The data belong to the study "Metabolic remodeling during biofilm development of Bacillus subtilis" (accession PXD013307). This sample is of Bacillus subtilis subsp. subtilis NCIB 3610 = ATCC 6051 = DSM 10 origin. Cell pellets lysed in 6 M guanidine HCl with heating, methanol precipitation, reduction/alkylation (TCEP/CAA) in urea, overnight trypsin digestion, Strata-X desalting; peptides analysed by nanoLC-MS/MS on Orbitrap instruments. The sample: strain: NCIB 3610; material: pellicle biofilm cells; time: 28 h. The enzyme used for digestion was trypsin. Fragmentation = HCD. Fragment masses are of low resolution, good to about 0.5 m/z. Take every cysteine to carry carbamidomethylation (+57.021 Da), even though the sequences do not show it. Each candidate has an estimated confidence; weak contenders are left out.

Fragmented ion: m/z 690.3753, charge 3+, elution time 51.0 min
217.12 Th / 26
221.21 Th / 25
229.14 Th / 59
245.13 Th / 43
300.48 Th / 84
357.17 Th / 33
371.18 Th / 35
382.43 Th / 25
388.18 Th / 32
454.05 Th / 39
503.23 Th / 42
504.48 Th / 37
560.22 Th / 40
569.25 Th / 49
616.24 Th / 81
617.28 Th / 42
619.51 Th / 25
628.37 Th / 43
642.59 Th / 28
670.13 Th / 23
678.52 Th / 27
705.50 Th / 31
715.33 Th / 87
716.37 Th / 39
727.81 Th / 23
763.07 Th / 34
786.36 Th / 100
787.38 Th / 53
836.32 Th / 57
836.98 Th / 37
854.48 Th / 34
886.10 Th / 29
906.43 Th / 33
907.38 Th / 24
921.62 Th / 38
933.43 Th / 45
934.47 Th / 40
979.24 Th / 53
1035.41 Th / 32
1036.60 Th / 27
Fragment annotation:
mz,ion
388.18,y3
503.23,y4
616.24,y5
715.33,y6
786.36,y7
933.43,y8
628.37,b5
906.43,b7
1035.41,b8
569.25,b9(2+)
642.59,b10(2+)
727.81,b12(2+)
617.28,y5+i
716.37,y6+i
787.38,y7+i
907.38,b7+i
Candidate sequences:
1) KRPFVYDETFAVLDQLK - 99%
Modifications: none
Molecular formula: C97H149N23O27
Protein match: Phosphoserine phosphatase (serB, P94512)
Protein's organism: Bacillus subtilis
Neutral mass: 2068.104 Da
Residues the ladder does not order: K1-V5, Y6-D7, Q15-K17